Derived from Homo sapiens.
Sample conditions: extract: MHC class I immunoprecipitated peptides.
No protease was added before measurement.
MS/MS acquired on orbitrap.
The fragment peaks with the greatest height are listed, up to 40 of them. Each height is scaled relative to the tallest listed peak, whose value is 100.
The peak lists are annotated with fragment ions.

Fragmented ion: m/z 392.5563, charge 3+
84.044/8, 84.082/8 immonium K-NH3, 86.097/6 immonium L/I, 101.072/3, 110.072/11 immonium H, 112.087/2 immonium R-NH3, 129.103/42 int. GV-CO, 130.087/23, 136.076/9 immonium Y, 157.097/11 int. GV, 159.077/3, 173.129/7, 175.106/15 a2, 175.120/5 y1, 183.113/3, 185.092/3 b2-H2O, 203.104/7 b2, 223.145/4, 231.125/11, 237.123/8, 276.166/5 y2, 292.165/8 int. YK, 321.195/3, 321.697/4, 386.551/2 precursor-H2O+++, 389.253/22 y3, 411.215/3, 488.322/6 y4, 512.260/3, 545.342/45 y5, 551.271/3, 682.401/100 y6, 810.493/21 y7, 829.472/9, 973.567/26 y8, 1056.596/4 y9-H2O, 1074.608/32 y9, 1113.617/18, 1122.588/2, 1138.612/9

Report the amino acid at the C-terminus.
R, arginine.

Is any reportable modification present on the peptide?
Modifications to report: none.

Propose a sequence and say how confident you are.
#1 TTYKHGVLTR 99%